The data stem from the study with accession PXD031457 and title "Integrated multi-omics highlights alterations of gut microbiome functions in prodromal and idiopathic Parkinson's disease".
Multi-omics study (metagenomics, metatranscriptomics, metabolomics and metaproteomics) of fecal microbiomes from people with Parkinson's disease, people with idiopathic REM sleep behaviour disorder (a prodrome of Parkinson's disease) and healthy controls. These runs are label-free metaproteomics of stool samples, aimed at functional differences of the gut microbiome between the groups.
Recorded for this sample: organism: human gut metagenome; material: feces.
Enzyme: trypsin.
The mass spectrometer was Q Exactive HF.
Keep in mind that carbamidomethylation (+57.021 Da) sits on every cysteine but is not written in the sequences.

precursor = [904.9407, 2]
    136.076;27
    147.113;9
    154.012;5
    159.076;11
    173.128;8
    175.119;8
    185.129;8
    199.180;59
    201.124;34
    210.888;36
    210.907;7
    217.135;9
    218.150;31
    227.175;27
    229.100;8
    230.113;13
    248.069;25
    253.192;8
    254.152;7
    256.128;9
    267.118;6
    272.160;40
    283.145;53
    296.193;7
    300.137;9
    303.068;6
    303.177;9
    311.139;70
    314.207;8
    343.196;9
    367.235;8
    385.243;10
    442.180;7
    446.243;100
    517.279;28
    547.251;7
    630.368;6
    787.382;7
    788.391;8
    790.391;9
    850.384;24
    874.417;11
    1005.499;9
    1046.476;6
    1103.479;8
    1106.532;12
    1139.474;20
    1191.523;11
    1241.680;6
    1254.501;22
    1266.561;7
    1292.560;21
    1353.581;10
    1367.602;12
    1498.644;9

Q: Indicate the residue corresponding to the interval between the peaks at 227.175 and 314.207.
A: Peak-to-peak difference 87.032; matches serine (S), residue mass 87.032.

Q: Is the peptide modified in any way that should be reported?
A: Nope.

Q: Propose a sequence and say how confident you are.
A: IISAASCTTNCLAPMAK - confident

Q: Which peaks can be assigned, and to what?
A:
  147.113 y1
  218.150 y2
  446.243 y4
  517.279 y5
  630.368 y6
  790.391 y7
  1106.532 y10
  1266.561 y11
  1353.581 y12
  227.175 b2
  314.207 b3
  385.243 b4
  201.124 y2-NH3
  296.193 b3-H2O
  367.235 b4-H2O
  199.180 a2
  230.113 int. SAA
  254.152 int. ISA-H2O
  272.160 int. ISA
  300.137 int. APM
  343.196 int. ISAA

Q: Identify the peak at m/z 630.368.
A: That's y6 at m/z 630.368, in other words the last 6 residues (LAPMAK), charge 1+.

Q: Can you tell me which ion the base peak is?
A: The ion at m/z 446.243 is y4, corresponding to the last 4 residues (PMAK), charge 1+.

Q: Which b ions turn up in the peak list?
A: b2, b3 and b4.

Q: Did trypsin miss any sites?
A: Missed cleavages: none.